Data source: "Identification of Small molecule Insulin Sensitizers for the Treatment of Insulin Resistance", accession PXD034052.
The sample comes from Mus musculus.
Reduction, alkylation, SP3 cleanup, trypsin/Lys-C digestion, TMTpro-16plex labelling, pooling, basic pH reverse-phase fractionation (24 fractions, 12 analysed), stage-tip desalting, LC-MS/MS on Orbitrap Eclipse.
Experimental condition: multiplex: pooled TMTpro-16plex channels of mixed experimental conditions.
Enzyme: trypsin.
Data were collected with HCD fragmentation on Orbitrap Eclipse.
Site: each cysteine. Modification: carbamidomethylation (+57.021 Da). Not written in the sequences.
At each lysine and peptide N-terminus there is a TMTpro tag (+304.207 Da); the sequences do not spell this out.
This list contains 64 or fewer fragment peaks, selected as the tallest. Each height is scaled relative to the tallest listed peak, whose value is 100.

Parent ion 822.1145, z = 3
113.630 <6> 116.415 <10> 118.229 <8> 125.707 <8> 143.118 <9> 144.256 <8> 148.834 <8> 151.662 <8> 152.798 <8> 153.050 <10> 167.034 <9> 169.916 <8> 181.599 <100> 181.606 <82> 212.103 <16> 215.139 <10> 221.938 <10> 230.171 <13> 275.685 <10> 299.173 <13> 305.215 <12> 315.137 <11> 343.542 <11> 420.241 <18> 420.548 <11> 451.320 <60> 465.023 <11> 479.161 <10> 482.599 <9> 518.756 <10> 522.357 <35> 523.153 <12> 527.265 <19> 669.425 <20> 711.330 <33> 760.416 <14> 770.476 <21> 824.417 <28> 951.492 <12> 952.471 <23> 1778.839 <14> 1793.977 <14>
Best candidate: DGM[Oxidation]SLQTLTQGLETFAK [0.99]
Elemental formula: C95[13C]14H180N22[15N]4O35S; Monoisotopic mass: 2463.3176 Da; Error: +1.6 ppm; Matched intensity: 36%; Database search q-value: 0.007; Protein: Magnesium-dependent phosphatase 1 (Mdp1, Q9D967); Taxon: Mus musculus
Peaks accounted for: y1 = 451.32 | y2 = 522.36 | b4 = 711.33 | b5 = 824.42 | b6 = 952.47 | y4 = 770.48 | y3 = 669.43 | b1 = 420.24 | b5-CH4SO = 760.42 | int QGL = 299.17 | tag ion = 305.22